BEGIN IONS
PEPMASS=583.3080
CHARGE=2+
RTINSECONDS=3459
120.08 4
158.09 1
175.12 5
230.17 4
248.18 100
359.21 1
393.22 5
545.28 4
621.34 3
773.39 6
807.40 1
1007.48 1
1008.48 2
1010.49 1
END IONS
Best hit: (tmt)-EADLDFAR
Match confidence: high, 99%
Other possibilities: nothing close
Bonds covered: 4 of 7; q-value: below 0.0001; Source protein: Exocyst complex component 4 (EXOC4, Q96A65); Position in protein: 889-896; Protein's organism: Homo sapiens; Measured neutral mass: 1164.601 Da
Fragment assignments: 175.12 -> y1; 393.22 -> y3; 621.34 -> y5; 807.40 -> y7; 359.21 -> b1; 545.28 -> b3; 773.39 -> b5; 158.09 -> y1-17; 120.08 -> imm(F); 230.17 -> whole tag

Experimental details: The sample analysed here came from Homo sapiens. Recorded for this sample: strain: HEK293; material: cell lysate; treatment: anti-myc co-immunoprecipitation (PMP22 bait); extract: anti-myc immunoprecipitate; method: TMT 6-plex, MudPIT LC-MS/MS. Enzyme: trypsin. The fragments were produced by HCD.